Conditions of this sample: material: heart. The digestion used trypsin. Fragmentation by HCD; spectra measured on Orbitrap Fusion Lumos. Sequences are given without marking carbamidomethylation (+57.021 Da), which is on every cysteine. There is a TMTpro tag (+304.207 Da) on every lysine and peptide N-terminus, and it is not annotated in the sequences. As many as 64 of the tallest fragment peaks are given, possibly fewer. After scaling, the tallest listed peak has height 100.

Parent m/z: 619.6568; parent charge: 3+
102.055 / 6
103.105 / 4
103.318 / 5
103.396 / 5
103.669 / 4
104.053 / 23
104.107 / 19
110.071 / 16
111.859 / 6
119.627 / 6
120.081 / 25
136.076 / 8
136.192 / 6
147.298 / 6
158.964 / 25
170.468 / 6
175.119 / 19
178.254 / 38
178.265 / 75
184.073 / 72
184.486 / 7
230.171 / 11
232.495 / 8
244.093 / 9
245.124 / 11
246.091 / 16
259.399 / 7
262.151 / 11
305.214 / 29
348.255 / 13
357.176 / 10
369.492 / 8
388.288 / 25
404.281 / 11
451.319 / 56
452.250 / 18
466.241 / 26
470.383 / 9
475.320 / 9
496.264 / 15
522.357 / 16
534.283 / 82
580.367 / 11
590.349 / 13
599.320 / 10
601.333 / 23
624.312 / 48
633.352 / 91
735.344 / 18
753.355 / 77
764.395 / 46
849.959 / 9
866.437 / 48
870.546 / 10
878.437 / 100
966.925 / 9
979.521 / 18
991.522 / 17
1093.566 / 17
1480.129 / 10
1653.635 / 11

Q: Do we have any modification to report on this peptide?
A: Modifications to report: none.

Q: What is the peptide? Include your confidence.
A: NDVMNLLESAGFSR
Confidence: 99%

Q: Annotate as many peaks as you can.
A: {"102.055": "Imm-E", "104.053": "Imm-M", "120.081": "Imm-F", "175.119": "y1", "245.124": "y2-NH3", "246.091": "MN internal", "262.151": "y2", "305.214": "whole tag", "466.241": "y4", "534.283": "b2", "624.312": "y6", "633.352": "b3", "735.344": "y7-H2O", "753.355": "y7", "764.395": "b4", "866.437": "y8", "878.437": "b5", "979.521": "y9", "991.522": "b6", "1093.566": "y10"}

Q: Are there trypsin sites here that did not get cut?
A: Missed sites: 0.